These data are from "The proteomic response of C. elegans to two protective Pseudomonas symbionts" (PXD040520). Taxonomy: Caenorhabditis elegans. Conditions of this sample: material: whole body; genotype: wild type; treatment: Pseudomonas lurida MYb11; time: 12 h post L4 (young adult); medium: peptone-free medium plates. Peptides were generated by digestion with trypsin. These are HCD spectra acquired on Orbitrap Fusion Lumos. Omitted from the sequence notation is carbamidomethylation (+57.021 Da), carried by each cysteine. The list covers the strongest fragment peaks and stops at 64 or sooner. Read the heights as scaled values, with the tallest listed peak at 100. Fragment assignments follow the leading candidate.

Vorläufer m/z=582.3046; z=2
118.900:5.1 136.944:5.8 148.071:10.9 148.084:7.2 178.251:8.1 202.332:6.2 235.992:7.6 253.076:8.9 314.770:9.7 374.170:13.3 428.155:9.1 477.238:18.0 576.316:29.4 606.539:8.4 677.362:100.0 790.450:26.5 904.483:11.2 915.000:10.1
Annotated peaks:
mz,ion
576.316,y5
677.362,y6 +T
790.450,y7 +I
904.483,y8 +N
374.170,b4
Call: TGTNITVTNSR
Match confidence: 0.99
Modified residues: none | Cleavages seen: 4 of 10 | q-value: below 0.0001 | From protein: K Homology domain-containing protein (imph-1, A0A8D9MHE6) | Residues whose order the peaks leave open: T1-T3, V7-R11